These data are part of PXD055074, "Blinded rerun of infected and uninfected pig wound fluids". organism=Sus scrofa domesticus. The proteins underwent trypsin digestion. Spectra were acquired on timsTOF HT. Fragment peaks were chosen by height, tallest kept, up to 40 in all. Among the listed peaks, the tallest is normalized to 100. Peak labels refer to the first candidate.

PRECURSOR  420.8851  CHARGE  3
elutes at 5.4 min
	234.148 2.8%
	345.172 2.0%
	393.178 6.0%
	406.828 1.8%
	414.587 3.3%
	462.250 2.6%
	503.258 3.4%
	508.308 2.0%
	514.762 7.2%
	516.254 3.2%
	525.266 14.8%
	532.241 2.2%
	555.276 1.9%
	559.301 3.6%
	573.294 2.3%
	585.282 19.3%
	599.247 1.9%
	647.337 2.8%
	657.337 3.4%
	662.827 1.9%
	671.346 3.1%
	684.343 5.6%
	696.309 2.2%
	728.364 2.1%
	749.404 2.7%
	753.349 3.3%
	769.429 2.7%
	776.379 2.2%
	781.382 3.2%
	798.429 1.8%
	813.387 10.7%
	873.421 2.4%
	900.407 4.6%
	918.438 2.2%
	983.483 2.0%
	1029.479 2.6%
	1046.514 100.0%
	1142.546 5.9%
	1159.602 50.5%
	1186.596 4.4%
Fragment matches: 234.148: y2, 462.250: y4, 647.337: y7, 776.379: y8, 1046.514: y10, 1159.602: y11, 671.346: b6, 728.364: b7, 345.172: y3-H2O, 573.294: y6-NH3, 1029.479: y10-NH3, 514.762: y10-H2O(2+), 781.382: b8-H2O
Proposed sequence: TINREGGAVESK (99%)
Modified residues: none
Formula: C51H89N17O20
Intensity explained: 61%
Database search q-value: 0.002
Measured neutral mass: 1259.633 Da
Stretches of unproven order: N3-R4, V9-E10, S11-K12